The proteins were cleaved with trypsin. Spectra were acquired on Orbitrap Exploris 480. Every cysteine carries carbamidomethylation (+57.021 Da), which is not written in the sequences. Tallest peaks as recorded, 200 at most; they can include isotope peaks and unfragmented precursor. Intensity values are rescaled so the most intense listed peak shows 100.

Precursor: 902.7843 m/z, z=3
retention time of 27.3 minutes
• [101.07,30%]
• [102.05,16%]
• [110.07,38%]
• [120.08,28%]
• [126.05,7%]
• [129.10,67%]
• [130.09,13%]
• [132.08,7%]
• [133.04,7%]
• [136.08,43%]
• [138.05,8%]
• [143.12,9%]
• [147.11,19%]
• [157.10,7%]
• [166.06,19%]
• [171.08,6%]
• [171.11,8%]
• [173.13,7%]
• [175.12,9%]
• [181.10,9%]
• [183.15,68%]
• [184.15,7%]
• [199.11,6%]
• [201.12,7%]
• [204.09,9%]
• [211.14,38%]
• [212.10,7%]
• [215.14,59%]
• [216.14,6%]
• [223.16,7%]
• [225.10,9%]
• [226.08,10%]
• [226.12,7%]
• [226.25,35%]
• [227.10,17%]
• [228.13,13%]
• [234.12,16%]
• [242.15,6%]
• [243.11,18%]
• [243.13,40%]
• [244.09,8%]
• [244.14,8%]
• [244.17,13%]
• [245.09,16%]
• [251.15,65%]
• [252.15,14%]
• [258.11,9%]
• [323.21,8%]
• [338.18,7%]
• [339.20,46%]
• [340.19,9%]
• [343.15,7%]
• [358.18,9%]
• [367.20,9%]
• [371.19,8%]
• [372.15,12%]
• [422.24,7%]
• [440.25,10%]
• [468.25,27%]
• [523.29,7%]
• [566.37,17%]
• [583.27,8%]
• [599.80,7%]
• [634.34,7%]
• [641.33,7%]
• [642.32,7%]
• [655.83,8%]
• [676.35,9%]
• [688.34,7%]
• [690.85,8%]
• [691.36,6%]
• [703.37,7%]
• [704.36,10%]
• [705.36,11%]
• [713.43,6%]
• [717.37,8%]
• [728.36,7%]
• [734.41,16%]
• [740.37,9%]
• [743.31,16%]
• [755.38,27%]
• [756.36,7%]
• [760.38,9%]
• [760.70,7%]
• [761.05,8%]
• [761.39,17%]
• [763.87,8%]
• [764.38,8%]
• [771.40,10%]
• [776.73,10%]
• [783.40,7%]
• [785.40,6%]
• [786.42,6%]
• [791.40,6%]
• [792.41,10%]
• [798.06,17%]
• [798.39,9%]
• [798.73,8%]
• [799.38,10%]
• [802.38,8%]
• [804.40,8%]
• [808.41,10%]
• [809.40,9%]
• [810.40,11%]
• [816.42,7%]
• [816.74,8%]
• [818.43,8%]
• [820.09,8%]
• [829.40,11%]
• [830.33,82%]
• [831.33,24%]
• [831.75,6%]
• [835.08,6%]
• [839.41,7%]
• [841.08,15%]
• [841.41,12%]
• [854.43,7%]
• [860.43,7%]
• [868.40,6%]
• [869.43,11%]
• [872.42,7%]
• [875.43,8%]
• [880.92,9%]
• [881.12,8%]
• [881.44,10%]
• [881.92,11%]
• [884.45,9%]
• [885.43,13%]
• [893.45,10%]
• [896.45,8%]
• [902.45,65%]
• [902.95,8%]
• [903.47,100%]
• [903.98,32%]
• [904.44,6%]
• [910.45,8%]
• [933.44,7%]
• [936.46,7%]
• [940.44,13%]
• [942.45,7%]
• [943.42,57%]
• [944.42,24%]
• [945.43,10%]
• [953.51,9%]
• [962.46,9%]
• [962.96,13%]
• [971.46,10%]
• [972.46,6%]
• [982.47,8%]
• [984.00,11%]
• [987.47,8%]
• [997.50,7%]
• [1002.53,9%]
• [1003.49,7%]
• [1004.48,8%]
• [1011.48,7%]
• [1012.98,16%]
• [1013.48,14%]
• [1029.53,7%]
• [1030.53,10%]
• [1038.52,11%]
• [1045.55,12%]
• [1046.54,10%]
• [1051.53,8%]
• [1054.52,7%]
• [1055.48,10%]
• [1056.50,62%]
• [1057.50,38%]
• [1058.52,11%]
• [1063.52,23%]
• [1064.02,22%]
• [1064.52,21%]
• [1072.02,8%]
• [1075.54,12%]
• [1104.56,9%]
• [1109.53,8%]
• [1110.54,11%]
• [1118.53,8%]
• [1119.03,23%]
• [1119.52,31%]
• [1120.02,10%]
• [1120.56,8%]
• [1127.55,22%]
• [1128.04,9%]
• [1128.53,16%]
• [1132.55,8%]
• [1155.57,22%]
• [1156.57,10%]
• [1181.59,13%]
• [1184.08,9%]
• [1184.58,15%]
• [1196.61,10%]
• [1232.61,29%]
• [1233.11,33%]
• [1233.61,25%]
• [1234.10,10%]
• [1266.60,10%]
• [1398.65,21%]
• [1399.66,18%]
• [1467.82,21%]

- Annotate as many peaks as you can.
  147.11 → y1 +K
367.20 → y3 +GY
468.25 → y4 +T
583.27 → y5 +D
743.31 → y6 +C
372.15 → y6^2
830.33 → y7 +S
943.42 → y8 +I
1056.50 → y9 +L
1155.57 → y10 +V
642.32 → y11^2 +Q
1398.65 → y12 +D
763.87 → y13^2 +K
880.92 → y15^2 +SF
962.46 → y16^2 +Y
1012.98 → y17^2 +T
1063.52 → y18^2 +T
1127.55 → y19^2 +Q
1184.08 → y20^2 +L
1232.61 → y21^2 +P
243.13 → b2 +IE
340.19 → b3 +P
129.10 → y1-18
130.09 → y1-17
1266.60 → y11-17
872.42 → y15-17^2
1004.48 → y17-17^2
1054.52 → y18-18^2
1118.53 → y19-18^2
1119.03 → y19-17^2
215.14 → a2
339.20 → int(PLQ)
440.25 → int(PLQT)
704.36 → int(PLQTTY)
101.07 → imm Q
102.05 → imm E
120.08 → imm F
133.04 → imm C(cam)
136.08 → imm Y
216.14 → a2 iso1
244.14 → b2 iso1
764.38 → y13^2 iso1
944.42 → y8 iso1
945.43 → y8 iso2
962.96 → y16^2 iso1
1013.48 → y17^2 iso1
1057.50 → y9 iso1
1064.02 → y18^2 iso1
1064.52 → y18^2 iso2
1119.52 → y19-17^2 iso1
1120.02 → y19-17^2 iso2
1128.04 → y19^2 iso1
1156.57 → y10 iso1
1184.58 → y20^2 iso1
1233.11 → y21^2 iso1
1233.61 → y21^2 iso2
1399.66 → y12 iso1

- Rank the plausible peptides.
  IEPLQTTYSFKDQVLISCDTGYK
ID confidence: 99%

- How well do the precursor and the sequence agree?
  We calculate m/z 902.7826, so the error is +1.9 ppm.

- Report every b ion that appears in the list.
  b2 and b3.